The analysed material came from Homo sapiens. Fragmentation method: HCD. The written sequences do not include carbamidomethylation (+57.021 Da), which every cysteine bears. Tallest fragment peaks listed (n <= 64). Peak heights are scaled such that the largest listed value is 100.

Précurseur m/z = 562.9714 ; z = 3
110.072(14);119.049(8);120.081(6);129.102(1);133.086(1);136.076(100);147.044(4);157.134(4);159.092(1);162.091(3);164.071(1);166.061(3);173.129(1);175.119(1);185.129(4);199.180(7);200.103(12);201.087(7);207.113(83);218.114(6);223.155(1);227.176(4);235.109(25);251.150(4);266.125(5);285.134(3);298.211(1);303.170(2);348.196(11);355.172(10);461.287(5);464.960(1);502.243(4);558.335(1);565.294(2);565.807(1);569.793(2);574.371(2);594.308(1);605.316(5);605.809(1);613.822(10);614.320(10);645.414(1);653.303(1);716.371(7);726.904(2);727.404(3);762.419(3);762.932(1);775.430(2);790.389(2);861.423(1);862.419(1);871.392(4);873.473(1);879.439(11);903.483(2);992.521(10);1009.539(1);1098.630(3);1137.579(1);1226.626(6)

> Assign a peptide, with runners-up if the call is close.
YALLPHLYTLFHQA
Confidence in the match: secure, 99%
Alternatives: n/a

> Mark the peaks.
Imm-H at 110.072, Imm-F at 120.081, Imm-Y at 136.076, int AL-CO at 157.134, int AL at 185.129, int LL-CO at 199.180, y2-H2O at 200.103, y2-NH3 at 201.087, a2 at 207.113, y2 at 218.114, int HL-CO at 223.155, int LL at 227.176, b2 at 235.109, int HL at 251.150, int HQ at 266.125, int FH at 285.134, int ALL at 298.211, b3 at 348.196, y3 at 355.172, int LLPH at 461.287, y4 at 502.243, b5 at 558.335, y9++ at 565.294, y10-NH3++ at 605.316, y10++ at 613.822, y10++ M+1 at 614.320, y6 at 716.371, y12++ at 726.904, y13++ at 762.419, y7-H2O at 861.423, y7-NH3 at 862.419, y7 at 879.439, y8 at 992.521, y10 at 1226.626

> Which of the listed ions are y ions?
y2, y3, y4, y6, y7, y8, y9, y10, y12 and y13.

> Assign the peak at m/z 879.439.
m/z 879.439 is due to y7, that is, the last 7 residues (YTLFHQA), charge 1+.